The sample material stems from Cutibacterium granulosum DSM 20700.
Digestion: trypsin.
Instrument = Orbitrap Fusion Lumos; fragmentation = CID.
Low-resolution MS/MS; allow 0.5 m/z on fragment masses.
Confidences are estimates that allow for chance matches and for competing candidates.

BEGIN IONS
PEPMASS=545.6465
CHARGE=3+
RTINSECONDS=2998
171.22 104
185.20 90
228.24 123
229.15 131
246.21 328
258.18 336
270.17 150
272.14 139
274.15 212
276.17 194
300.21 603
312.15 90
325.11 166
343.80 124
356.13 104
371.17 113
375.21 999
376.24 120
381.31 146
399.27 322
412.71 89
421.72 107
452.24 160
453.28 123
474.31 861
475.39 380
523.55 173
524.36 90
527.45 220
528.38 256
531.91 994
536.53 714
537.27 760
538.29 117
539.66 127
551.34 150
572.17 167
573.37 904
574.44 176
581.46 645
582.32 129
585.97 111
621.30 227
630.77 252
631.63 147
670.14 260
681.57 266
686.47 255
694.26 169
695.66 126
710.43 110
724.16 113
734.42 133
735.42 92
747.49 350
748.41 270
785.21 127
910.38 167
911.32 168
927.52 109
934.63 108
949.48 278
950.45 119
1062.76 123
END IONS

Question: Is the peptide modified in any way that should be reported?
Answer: None to report.

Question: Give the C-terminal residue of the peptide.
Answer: R, that is, arginine.

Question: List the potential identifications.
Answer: TSGLHPDAAVLVVTVR
Estimated confidence: very strong, 99%

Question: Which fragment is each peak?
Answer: 246.21 [b3] | 274.15 [y2] | 343.80 [y6(2+)] | 375.21 [y3] | 376.24 [y3 M+1] | 381.31 [b8-18(2+)] | 474.31 [y4] | 531.91 [b11(2+)] | 539.66 [parent-18(3+)] | 573.37 [y5] | 574.44 [y5 M+1] | 581.46 [b12(2+)] | 630.77 [b13(2+)] | 681.57 [b14(2+)] | 686.47 [y6] | 695.66 [y13(2+)] | 724.16 [y14(2+)] | 927.52 [y9] | 949.48 [b10] | 950.45 [b10 M+1]